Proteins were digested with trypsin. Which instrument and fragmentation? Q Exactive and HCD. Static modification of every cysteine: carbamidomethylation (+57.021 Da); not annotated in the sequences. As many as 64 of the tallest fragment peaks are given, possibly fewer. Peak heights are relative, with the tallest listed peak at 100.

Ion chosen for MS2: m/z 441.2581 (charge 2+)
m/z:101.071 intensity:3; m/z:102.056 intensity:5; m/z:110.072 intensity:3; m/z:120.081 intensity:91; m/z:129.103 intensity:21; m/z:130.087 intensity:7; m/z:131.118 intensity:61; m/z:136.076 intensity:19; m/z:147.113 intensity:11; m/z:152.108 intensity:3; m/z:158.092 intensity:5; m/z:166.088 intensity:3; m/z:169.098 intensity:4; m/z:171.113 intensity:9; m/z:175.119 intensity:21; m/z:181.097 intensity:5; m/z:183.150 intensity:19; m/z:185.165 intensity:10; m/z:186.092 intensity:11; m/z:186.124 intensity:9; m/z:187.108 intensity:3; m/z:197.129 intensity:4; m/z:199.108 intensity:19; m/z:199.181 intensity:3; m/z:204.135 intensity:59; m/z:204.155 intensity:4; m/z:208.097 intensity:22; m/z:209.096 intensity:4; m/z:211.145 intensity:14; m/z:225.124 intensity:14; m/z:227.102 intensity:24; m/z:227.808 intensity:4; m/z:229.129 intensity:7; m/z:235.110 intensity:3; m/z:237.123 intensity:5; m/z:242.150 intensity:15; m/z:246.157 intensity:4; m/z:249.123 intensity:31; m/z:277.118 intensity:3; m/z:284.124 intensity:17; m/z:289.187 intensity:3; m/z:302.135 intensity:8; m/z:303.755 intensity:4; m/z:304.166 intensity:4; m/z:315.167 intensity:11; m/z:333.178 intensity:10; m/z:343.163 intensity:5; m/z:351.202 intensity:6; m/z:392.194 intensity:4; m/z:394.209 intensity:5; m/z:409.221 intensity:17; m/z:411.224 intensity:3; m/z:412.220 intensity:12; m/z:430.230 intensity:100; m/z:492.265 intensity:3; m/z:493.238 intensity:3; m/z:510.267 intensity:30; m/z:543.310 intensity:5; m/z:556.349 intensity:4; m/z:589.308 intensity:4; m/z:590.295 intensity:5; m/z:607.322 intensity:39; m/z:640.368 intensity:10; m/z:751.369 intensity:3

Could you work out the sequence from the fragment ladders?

Precursor m/z 441.2581, charge 2+, neutral mass 880.502 Da.

y ions: C-terminus first, starting mass water plus a proton (19.018):
y1 147.113: +128.095 = K
y2 204.135: +57.022 = G
y3 333.178: +129.043 = E
y4 430.230: +97.052 = P
y5 543.310: +113.080 = L/I
y6 640.368: +97.058 = P
Final y -> MH+: 241.14 = tentatively L/I + Q, order unknown

Reading, N- to C-terminus: <241.14>PLPEGK (unresolved stretches are given as masses). Each L may be isoleucine.

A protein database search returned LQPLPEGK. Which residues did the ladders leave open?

LQ weighs 241.143, for the gap of 241.14.
Total: 880.502 Da calculated, 880.502 Da from the precursor.

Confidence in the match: 99%
Interpreted peaks: 430.23 (y4), 204.14 (y2), 129.10 (y1-H2O), 284.12 (internal-PEG), 242.15 (b2), 225.12 (b2-NH3), 412.22 (y4-H2O), 315.17 (y3-H2O), 147.11 (y1), 640.37 (y6), 333.18 (y3), 186.12 (y2-H2O), 130.09 (y1-NH3), 543.31 (y5), 102.06 (immonium E), 101.07 (immonium Q), 187.11 (y2-NH3)